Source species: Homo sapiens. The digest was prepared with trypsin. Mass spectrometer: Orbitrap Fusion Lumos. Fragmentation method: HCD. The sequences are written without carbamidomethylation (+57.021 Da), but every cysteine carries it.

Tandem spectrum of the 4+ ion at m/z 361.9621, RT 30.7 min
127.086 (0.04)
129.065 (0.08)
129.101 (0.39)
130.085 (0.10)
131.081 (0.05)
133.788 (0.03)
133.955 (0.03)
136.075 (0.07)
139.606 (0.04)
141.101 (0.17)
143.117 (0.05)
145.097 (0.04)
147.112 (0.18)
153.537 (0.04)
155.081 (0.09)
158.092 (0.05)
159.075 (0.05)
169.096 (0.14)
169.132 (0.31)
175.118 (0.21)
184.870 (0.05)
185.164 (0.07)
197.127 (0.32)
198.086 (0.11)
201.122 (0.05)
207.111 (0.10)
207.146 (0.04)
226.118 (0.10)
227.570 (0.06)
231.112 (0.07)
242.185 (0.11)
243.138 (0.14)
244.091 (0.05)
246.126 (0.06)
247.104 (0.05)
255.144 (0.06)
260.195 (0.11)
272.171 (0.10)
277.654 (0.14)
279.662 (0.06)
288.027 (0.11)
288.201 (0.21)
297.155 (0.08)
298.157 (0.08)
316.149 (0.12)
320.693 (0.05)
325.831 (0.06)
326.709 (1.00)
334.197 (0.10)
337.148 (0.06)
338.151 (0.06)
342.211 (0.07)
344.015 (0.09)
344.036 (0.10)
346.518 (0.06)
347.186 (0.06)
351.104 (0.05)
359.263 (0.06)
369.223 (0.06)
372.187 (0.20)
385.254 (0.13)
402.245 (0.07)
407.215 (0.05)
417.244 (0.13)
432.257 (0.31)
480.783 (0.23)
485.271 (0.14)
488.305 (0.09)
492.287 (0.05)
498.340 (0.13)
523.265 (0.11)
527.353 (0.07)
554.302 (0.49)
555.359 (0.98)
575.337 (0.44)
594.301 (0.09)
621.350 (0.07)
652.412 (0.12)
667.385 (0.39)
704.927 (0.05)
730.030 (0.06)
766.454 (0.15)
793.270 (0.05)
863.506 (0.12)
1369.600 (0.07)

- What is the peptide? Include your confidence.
  LKQDPPVIHELR (prob. 0.99)

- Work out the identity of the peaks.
  y4 = 554.302, y5 = 667.385, y7 2+ = 432.257, y8 2+ = 480.783, y1 = 175.118, y2 = 288.201, internal KQD = 372.187, y6 = 766.454, b4 2+ = 243.138, b4 = 485.271, y4 2+ = 277.654, y3 = 417.244, y7 = 863.506, b2 = 242.185, y5 2+ = 334.197, y1-NH3 = 158.092

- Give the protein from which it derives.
  DnaJ homolog subfamily B member 4 (DNAJB4, Q9UDY4), residues 154 to 165.

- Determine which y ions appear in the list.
  y1, y2, y3, y4, y5, y6, y7 and y8.

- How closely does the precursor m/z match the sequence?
  With a calculated m/z of 361.9622, the error comes to -0.3 ppm.